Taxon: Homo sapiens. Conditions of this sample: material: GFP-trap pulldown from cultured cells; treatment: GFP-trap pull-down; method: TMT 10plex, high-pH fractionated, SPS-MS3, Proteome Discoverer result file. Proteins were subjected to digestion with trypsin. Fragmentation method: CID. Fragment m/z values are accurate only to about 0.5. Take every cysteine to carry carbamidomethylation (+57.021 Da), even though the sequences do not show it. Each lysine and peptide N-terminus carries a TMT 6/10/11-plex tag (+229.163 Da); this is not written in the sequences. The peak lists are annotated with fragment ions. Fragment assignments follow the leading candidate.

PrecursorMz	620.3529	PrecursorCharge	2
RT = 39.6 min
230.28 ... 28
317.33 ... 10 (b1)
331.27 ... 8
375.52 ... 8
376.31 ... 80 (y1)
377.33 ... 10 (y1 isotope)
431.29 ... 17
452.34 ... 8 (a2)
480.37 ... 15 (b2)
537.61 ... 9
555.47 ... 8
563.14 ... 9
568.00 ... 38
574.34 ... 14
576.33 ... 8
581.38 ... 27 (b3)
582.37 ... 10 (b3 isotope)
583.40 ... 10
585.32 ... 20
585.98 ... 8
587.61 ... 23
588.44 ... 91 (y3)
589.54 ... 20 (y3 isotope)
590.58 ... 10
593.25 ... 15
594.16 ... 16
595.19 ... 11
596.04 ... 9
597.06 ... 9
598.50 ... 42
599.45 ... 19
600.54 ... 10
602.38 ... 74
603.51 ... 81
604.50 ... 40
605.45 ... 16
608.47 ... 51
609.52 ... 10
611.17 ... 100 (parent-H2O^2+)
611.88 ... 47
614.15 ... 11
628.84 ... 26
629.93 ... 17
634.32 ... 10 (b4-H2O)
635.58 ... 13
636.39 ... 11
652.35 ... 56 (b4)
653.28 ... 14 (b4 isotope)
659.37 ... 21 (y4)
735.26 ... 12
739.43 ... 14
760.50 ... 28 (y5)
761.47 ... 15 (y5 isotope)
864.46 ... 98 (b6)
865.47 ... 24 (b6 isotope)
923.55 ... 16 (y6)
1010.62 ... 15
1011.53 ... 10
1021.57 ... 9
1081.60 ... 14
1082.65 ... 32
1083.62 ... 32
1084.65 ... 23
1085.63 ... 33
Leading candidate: SYTAPDK
Estimated confidence: 0.95
PTMs: only the fixed ones
Elemental formula: C50[13C]8H92N10[15N]2O17
Calculated mass: 1238.6912 Da
Precursor mass error: -0.0 ppm
Protein match: Microtubule cross-linking factor 2 (MTCL2, O94964)
Location: 1241-1247
Taxon: Homo sapiens
Precursor neutral mass: 1238.691 Da